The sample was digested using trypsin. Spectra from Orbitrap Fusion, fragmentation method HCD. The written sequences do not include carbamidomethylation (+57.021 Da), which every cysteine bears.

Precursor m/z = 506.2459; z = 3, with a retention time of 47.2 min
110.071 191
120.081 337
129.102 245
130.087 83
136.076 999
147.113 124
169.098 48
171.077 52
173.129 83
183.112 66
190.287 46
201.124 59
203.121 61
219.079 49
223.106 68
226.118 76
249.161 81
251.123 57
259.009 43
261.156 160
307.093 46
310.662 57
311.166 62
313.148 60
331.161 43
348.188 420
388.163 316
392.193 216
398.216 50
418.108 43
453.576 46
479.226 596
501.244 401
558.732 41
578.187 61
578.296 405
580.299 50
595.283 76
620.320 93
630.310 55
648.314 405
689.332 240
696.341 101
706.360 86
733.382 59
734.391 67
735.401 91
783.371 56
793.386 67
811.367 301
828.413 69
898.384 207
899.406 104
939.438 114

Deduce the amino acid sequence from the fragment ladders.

Neutral mass 1515.716 Da (precursor m/z 506.2459, 3+).

The y series is read from the C-terminus and starts from water plus a proton (19.018):
y1 147.113: +128.095 = K
y2 261.156: +114.043 = N
y3 348.188: +87.032 = S
y4 479.226: +131.038 = M
y5 578.296: +99.070 = V
y6 706.360: +128.064 = Q
From: last y ion; to: whole peptide (MH+); difference: 810.36 = residues left unassigned

b fragments, read from the N-terminus, starting with one proton (1.007):
b? 388.163: +387.156 = residues left unassigned
b? 501.244: +113.081 = L/I
b? 648.314: +147.070 = F
b? 811.367: +163.053 = Y
b? 939.438: +128.071 = Q

These steps get as far as [387.156]LFYQVMSNK, leaving the gaps open. Read L as L or I.

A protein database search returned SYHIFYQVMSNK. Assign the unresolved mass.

387.156 = SYH (calculated 387.154)
Peptide mass: 1515.718 Da (calculated).

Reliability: 99%
Annotation:
110.07	H immonium
120.08	F immonium
129.10	y1-H2O+
130.09	y1-NH3+
136.08	Y immonium
147.11	y1+
219.08	int(MS)
223.11	a2+
251.12	b4++
261.16	y2+
331.16	y3-NH3+
348.19	y3+
388.16	b3+
398.22	int(HIF)
479.23	y4+
501.24	b4+
578.30	y5+
620.32	a5+
630.31	b5-H2O+
648.31	b5+
689.33	y6-NH3+
706.36	y6+
811.37	b6+
939.44	b7+